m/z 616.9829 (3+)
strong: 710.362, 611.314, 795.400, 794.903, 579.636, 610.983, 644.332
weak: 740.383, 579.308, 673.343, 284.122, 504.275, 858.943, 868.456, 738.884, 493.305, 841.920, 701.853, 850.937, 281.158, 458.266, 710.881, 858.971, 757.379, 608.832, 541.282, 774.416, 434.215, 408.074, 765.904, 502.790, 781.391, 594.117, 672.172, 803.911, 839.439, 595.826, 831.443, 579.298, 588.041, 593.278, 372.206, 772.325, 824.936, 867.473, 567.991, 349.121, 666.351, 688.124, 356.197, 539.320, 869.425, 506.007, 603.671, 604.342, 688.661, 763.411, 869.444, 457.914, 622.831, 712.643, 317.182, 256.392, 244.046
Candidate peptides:
1. [Acetyl]-ASTKPLSRFWEWGKN (0.99)
Error: -2.7 ppm; Backbone bonds with an ion: 8 of 14; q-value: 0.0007; Precursor neutral mass: 1847.927 Da; Residues whose order the peaks leave open: P5-W10, W12-G13
Annotated peaks:
ion	m/z
b3-H2O	284.122
internal STK	317.182
internal WGK	372.206
y14+++	579.308
b10++	608.832
precursor-H2O+++	610.983
precursor-NH3+++	611.314
b11++	673.343
y11-NH3++	701.853
y11++	710.362
b12-H2O++	757.379
y12-NH3++	765.904
y12++	774.416
b13++	794.903
b13++ M+1	795.400
y13++	824.936
b14++	858.943
y14++	868.456

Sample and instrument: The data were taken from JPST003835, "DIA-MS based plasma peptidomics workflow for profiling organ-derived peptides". Species: Mus musculus. The sample: material: kidney; extract: endogenous peptide extract. The peptides were not produced by a protease digestion step. The mass spectrometer was timsTOF HT.